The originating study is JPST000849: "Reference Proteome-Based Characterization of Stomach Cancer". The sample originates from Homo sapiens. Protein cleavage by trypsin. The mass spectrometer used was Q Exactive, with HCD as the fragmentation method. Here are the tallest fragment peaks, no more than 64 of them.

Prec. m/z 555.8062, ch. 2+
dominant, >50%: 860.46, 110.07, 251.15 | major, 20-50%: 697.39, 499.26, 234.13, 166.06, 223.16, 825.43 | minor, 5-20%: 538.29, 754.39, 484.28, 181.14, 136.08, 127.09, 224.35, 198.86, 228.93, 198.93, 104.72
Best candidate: LHYNVTTTR(+6.02) (prob. 0.99)
Mods: a heavy SILAC label on R9
Formula: C42[13C]6H77N15O15
Monoisotopic mass: 1109.5925 Da
Error: +4.8 ppm
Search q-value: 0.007
Protein: Maternal embryonic leucine zipper kinase (MELK, Q14680)
Protein's organism: Homo sapiens
Precursor neutral mass: 1109.598 Da
Order not fixed by the main ion series: N4-V5
Matched peaks: 110.07 [imm H], 136.08 [imm Y], 181.14 [y1], 223.16 [a2], 251.15 [b2], 484.28 [y4], 499.26 [y8++], 697.39 [y6], 860.46 [y7]